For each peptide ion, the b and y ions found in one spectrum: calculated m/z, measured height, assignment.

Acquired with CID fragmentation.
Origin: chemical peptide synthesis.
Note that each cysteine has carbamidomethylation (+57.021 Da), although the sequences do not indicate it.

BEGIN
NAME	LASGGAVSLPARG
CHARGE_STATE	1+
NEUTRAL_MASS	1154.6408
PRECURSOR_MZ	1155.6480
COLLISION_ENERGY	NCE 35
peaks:
(400.230, 21) y4
(457.241, 4) b6
(513.314, 19) y5
(556.309, 7) b7
(600.346, 11) y6
(643.341, 6) b8
(699.415, 14) y7
(756.425, 11) b9
(770.452, 9) y8
(827.473, 17) y9
(884.495, 33) y10
(971.527, 21) y11
(1042.564, 12) y12
(1080.616, 100) b12
END

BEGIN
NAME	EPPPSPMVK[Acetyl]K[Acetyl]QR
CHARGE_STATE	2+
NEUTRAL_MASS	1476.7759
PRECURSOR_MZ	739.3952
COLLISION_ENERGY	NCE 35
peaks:
(303.178, 4) y2
(473.283, 10) y3
(485.779, 2) y7++
(626.348, 100) y10++
(643.389, 19) y4
(674.874, 5) y11++
(873.497, 1) y6
(970.550, 40) y7
(1057.582, 2) y8
(1154.635, 5) y9
(1251.688, 3) y10
END

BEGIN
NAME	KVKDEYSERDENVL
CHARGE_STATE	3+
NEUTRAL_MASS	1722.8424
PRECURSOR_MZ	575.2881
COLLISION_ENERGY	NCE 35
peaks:
(625.804, 3) b10++
(690.326, 3) b11++
(747.347, 65) b12++
(748.847, 11) y12++
(796.881, 100) b13++
(798.381, 21) y13++
END